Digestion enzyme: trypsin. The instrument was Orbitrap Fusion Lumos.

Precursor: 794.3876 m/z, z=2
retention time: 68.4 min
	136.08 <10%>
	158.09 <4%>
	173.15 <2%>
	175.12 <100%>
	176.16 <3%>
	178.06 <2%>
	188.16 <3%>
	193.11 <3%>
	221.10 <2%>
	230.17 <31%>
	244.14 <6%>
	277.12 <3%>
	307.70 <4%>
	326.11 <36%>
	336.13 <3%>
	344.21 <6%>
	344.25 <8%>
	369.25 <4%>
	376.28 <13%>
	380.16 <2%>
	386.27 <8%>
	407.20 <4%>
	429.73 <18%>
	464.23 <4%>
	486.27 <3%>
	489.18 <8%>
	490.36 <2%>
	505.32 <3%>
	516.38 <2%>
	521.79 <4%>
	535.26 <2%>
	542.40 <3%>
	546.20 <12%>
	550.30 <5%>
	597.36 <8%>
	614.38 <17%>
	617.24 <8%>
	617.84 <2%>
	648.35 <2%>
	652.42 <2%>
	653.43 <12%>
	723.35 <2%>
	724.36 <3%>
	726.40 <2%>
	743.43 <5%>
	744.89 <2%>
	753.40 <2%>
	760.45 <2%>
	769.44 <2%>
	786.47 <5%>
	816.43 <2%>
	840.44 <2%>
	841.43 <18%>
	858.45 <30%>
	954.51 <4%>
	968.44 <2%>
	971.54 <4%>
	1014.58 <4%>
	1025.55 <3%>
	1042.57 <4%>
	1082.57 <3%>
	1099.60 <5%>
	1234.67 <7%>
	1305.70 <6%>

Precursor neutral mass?
The expression (m/z − 1.00728) × 2 evaluates to 1586.761 Da.

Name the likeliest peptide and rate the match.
{"[+229.1629]-RLDEDLAGYC[+47.9847]R": "90%"}

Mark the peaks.
175.12 -> y1 | 326.11 -> y2 | 230.17 -> cleaved tag | 858.45 -> b5 | 429.73 -> b5++ | 841.43 -> b5-NH3 | 614.38 -> b3 | 546.20 -> y4 | 136.08 -> imm Y | 597.36 -> b3-NH3 | 489.18 -> y3 | 386.27 -> b1 | 617.24 -> y5 | 550.30 -> b8++ | 1099.60 -> b8 | 743.43 -> b4 | 158.09 -> y1-NH3 | 1014.58 -> a7 | 971.54 -> b6 | 954.51 -> b6-NH3 | 1042.57 -> b7 | 521.79 -> b7++ | 1025.55 -> b7-NH3 | 1082.57 -> b8-NH3 | 486.27 -> b6++ | 726.40 -> b4-NH3 | 840.44 -> b5-H2O

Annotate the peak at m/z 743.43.
The peak at m/z 743.43 belongs to b4, i.e. the first 4 residues (RLDE), charge 1+.

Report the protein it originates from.
2',3'-cyclic-nucleotide 3'-phosphodiesterase (Cnp, P16330), residues 102 to 112.

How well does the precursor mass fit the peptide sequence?
The error is +2.8 ppm, given a calculated m/z of 794.3854.